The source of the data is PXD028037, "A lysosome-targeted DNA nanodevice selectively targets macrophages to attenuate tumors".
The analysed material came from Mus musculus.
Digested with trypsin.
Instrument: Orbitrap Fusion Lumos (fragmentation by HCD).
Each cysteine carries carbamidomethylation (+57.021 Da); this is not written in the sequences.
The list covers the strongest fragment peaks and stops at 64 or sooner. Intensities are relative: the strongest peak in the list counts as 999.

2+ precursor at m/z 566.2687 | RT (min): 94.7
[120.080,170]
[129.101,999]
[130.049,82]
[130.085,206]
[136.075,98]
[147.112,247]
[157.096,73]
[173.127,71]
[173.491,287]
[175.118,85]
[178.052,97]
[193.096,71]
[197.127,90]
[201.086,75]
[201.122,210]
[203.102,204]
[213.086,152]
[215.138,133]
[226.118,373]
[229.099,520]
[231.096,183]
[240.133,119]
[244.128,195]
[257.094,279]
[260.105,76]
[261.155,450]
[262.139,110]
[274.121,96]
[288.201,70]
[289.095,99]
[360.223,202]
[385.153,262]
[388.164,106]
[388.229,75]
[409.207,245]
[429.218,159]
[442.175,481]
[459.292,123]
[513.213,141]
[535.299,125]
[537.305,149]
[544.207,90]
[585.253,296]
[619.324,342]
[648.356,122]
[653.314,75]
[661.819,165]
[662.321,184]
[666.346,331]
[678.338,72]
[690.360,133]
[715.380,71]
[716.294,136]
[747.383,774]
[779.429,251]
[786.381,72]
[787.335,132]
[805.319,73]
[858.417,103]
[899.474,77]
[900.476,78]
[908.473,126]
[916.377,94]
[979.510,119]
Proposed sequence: CLQ(-17.03)GACVVNK, probability 0.75
Neutral mass: 1130.523 Da
Peak assignments: 129.101 = y1-H2O, 747.383 = y7, 442.175 = b4, 261.155 = y2, 619.324 = y5, 385.153 = b3, 147.112 = y1, 130.085 = y1-NH3, 360.223 = y3, 244.128 = y2-NH3, 513.213 = b5, 690.360 = y6, 459.292 = y4, 388.164 = internal-GACV, 858.417 = y8, 289.095 = internal-GAC, 274.121 = b2